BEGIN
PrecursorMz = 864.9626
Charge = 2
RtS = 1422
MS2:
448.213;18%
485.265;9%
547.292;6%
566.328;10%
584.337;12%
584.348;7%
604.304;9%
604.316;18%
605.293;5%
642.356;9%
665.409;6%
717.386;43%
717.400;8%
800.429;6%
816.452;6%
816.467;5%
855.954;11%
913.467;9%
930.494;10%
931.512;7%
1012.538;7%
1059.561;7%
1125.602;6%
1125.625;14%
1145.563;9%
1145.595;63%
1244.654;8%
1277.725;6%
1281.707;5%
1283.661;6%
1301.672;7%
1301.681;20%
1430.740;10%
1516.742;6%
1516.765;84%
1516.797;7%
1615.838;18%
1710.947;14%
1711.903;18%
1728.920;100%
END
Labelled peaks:
448.213	y3
547.292	y4
604.304	y5
717.386	y6
816.467	y7
930.494	y8
1145.595	y10
1244.654	y11
1301.681	y12
1516.765	y14
1615.838	y15
485.265	b5
584.337	b6
913.467	b9
1012.538	b10
1125.625	b11
1281.707	b13
1283.661	y12-H2O
566.328	b6-H2O
855.954	parent-H2O(2+)
1728.920	parent
Possible peptides:
1. LVSQGVSQNVLGVDWK (confidence 99%)
Mass error: -5.8 ppm
Intensity explained: 74%
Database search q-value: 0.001
Organism: Caulobacter vibrioides
Measured neutral mass: 1727.911 Da
Peptide ends: one end was not made by the enzyme

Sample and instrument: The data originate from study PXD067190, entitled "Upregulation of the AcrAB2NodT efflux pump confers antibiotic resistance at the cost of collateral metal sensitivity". Sample source (organism): Caulobacter vibrioides. The study asks what physiological cost comes from constitutive upregulation of the AcrAB2NodT efflux pump in a Caulobacter vibrioides tipR deletion mutant, which is sensitive to copper and other transition metals. Whole-cell proteomes of exponential-phase cultures, treated with copper for one hour, were analysed by LC-MS/MS. Recorded for this sample: material: whole cells (total protein fraction). Protease used: trypsin. Run on timsTOF Pro.